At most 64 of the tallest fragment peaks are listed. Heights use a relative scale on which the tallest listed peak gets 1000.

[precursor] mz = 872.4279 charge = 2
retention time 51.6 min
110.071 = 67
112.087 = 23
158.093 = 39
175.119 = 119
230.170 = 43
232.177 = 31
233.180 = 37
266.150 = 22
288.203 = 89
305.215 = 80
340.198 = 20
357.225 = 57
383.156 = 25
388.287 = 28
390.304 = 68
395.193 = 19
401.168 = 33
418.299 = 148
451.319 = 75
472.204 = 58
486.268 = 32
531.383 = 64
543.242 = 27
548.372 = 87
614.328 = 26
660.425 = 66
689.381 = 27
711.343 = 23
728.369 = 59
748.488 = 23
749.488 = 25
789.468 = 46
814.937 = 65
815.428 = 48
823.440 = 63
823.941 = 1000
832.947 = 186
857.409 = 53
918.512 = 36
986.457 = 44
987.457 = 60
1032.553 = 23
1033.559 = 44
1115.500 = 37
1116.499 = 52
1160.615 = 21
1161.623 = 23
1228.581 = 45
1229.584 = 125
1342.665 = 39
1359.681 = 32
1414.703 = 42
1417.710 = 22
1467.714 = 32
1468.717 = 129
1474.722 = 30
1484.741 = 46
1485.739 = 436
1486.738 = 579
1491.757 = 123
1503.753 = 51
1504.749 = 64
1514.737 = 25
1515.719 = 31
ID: (tmtpro)-LLEEENQES(ph)LR
Match confidence: 99%
Formula: C64[13C]7H120N17[15N]2O29P; Precursor error: -0.0 ppm; Intensity explained: 24%; Bond coverage: 9 of 10; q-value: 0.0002; Source protein: Nestin (NES, P48681); Protein positions: 883-893; Species: Homo sapiens; Stretches of unproven order: E8-S9
Peak annotations:
112.087	immonium R-17
158.093	y1-17
175.119	y1
288.203	y2
305.215	whole tag
357.225	y3-98
390.304	a1
418.299	b1
486.268	y4-98
531.383	b2
614.328	y5-98
660.425	b3
728.369	y6-98
789.468	b4
823.440	prec-98^2
857.409	y7-98
918.512	b5
986.457	y8-98
1032.553	b6
1115.500	y9-98
1160.615	b7
1161.623	b7 isotope
1228.581	y10-98

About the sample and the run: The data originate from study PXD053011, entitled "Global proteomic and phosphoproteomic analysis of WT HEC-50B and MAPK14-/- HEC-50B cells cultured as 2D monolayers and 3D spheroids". Sample: Homo sapiens. Sample conditions: strain: HEC-50B; material: cells; time: 12 days culture; extract: phosphopeptides (Fe-NTA enrichment); mixed conditions: wild type and MAPK14 knockout, 2D monolayer and 3D spheroid; fraction: 4. Enzymatic digestion was performed using trypsin. Mass spectrometer Orbitrap Exploris 480, fragmentation HCD.